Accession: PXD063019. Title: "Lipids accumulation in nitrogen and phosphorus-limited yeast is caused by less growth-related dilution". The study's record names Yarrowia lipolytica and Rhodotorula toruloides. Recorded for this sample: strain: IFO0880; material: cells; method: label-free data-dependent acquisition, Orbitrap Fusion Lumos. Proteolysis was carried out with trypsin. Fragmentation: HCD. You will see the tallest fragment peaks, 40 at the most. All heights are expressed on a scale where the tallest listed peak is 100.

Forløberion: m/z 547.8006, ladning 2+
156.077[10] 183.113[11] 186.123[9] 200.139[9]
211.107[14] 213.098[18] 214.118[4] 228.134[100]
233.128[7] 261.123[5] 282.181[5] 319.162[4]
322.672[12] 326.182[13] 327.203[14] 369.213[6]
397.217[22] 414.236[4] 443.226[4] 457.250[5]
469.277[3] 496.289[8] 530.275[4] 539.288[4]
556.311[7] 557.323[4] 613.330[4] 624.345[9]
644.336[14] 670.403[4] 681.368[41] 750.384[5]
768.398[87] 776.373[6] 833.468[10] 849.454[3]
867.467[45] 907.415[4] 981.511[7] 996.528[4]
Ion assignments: y1 +H (156.077); y2 +G (213.098); y3 +L (326.182); y4 +A (397.217); y5 +V (496.289); y7 +GA (624.345); y8 +G (681.368); y9 +S (768.398); y10 +V (867.467); y11 +N (981.511); b2 +LN (228.134); b3 +V (327.203); b4 +S (414.236); y9-H2O (750.384); y10-H2O (849.454); b2-NH3 (211.107); a2 (200.139); parent-NH3++ (539.288); NV-CO internal (186.123); NV internal (214.118)
Top hit: LNVSGGAVALGH
Conf.: 0.99
Error: -1.2 ppm
Bonds covered: 10 of 11
Measured neutral mass: 1093.587 Da